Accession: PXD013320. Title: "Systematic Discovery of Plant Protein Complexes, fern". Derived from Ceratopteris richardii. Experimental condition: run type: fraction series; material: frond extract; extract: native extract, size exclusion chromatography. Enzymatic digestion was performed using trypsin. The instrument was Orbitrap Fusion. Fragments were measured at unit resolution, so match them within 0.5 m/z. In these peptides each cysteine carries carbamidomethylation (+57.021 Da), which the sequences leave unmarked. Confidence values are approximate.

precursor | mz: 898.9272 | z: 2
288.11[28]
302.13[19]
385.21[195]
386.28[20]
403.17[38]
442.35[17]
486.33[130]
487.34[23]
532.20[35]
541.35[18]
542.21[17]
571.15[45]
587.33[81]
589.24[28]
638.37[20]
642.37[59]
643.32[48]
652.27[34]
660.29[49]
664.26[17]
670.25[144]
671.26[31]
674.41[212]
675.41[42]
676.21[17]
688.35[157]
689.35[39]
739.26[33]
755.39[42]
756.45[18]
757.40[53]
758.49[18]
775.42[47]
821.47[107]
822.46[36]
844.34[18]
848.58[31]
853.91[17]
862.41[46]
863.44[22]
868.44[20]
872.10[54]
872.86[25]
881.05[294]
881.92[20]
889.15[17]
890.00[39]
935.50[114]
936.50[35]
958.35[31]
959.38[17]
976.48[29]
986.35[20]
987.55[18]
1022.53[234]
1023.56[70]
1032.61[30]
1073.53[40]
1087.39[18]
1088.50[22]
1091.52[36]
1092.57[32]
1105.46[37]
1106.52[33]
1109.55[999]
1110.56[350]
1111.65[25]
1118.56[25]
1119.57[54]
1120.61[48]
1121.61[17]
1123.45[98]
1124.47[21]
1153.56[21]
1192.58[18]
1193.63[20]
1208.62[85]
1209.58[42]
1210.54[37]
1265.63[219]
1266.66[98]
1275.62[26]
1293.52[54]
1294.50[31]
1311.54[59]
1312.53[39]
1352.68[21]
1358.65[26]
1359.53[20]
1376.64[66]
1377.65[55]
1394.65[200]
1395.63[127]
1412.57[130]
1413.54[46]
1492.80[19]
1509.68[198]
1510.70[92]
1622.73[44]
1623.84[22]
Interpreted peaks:
  385.21 y3
  386.28 y3 M+1
  403.17 b3
  486.33 y4
  487.34 y4 M+1
  532.20 b4
  571.15 b5-H2O
  587.33 y5
  589.24 b5
  660.29 a6
  670.25 b6-H2O
  674.41 y6
  675.41 y6 M+1
  688.35 b6
  689.35 b6 M+1
  755.39 y14^2
  757.40 b7-H2O
  758.49 b7-H2O M+1
  775.42 b7
  821.47 y7
  822.46 y7 M+1
  844.34 b8-H2O
  848.58 y15^2
  862.41 b8
  863.44 b8 M+1
  890.00 parent-H2O^2
  935.50 y8
  936.50 y8 M+1
  958.35 b9-H2O
  976.48 b9
  1022.53 y9
  1023.56 y9 M+1
  1091.52 y10-H2O
  1105.46 b10-H2O
  1109.55 y10
  1110.56 y10 M+1
  1123.45 b10
  1124.47 b10 M+1
  1208.62 y11
  1209.58 y11 M+1
  1210.54 b11
  1265.63 y12
  1266.66 y12 M+1
  1293.52 b12-H2O
  1311.54 b12
  1312.53 b12 M+1
  1376.64 y13-H2O
  1394.65 y13
  1395.63 y13 M+1
  1412.57 b13
  1413.54 b13 M+1
  1509.68 y14 or b14
  1622.73 b15
  1623.84 b15 M+1
Call: TWDEGVSSNFSTTPLR - 99%
Mods: none; Chemical formula: C78H117N21O28; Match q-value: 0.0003; Protein: Glutaredoxin-dependent peroxiredoxin (KP509_16G062300, A0A8T2T047); Species: Ceratopteris richardii